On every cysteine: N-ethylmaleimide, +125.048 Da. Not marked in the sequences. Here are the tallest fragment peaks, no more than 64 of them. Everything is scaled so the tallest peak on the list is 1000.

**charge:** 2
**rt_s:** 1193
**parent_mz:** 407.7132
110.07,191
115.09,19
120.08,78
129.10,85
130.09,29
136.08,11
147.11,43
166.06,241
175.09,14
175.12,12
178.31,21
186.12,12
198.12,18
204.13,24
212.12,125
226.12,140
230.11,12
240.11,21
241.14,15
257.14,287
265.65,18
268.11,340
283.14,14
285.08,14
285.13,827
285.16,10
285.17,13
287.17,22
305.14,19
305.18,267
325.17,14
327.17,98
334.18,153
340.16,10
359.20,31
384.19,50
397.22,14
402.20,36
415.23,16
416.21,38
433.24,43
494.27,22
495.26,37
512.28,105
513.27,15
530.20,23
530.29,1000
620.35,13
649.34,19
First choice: FHPQTGK
Assignment confidence: 0.99
Runners-up: -
Modifications: none; Bond coverage: 6 of 6; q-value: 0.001; Residues the ladder does not order: none
Ion assignments: 110.07 = imm H, 120.08 = imm F, 129.10 = y1-H2O, 130.09 = y1-NH3, 147.11 = y1, 186.12 = y2-H2O, 198.12 = internal PQ-CO, 204.13 = y2, 226.12 = internal PQ, 230.11 = internal QT, 257.14 = a2, 265.65 = y5 2+, 285.13 = b2, 287.17 = y3-H2O, 305.18 = y3, 325.17 = y6-H2O 2+, 327.17 = internal PQT, 334.18 = y6 2+, 384.19 = internal PQTG, 415.23 = y4-H2O, 416.21 = y4-NH3, 433.24 = y4, 512.28 = y5-H2O, 513.27 = y5-NH3, 530.29 = y5, 649.34 = y6-H2O

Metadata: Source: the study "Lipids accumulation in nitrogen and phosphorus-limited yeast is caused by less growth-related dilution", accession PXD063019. The study's record names Yarrowia lipolytica and Rhodotorula toruloides. enzyme=trypsin. Method used for fragmentation: HCD.